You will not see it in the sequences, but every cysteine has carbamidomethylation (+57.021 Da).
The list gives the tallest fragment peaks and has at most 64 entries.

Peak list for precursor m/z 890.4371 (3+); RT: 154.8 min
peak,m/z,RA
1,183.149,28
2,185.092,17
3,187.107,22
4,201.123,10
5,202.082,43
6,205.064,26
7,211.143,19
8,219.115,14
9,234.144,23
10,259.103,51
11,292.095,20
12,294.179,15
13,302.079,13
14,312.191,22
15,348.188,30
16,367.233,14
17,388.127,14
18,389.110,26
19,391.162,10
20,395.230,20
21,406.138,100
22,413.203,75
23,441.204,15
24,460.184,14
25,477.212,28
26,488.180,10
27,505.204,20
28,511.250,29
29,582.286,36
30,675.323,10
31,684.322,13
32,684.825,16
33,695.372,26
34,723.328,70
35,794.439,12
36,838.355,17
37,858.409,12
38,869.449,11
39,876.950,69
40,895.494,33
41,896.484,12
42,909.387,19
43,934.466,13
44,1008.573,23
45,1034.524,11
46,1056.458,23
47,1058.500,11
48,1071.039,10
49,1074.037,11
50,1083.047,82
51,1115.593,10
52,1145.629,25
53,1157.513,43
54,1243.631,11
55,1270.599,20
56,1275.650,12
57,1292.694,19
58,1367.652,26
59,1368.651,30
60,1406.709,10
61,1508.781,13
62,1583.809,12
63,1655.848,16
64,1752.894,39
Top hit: NSGM[Oxidation]VPSLDPFSEFHLTVLAYNSK
Conf.: 0.99
Calculated mass: 2668.2843 Da
Mass error: +1.9 ppm
Backbone bonds with an ion: 19 of 23
Taxon: Mus musculus
Observed mass: 2668.289 Da
Order not shown by the fragments: N1-S2, S7-L8, S12-E13, S23-K24
Fragment ions: [(185.092, "internal PS"), (201.123, "internal SL"), (202.082, "b2"), (205.064, "internal GM[Oxidation]"), (234.144, "y2"), (259.103, "b3"), (292.095, "internal SGM[Oxidation]"), (348.188, "y3"), (388.127, "b4-H2O"), (389.110, "b4-NH3"), (391.162, "internal SGM[Oxidation]V"), (406.138, "b4"), (413.203, "internal PSLD"), (477.212, "a5"), (488.180, "b5-NH3"), (505.204, "b5"), (511.250, "y4"), (582.286, "y5"), (695.372, "y6"), (794.439, "y7"), (876.950, "y15++"), (895.494, "y8"), (934.466, "y16++"), (1008.573, "y9"), (1034.524, "y18++"), (1074.037, "y19-H2O++"), (1083.047, "y19++"), (1145.629, "y10"), (1292.694, "y11"), (1508.781, "y13"), (1655.848, "y14"), (1752.894, "y15")]

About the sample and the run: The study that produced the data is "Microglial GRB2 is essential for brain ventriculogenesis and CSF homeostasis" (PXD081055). Organism(s): Mus musculus. Sample details: material: whole brain; genotype: microglia-specific Grb2 knockout (Cx3cr1-Cre Grb2 fl/fl); health: hydrocephalus. Digestion was done with trypsin. Mass spectrometer Q Exactive Plus, fragmentation HCD.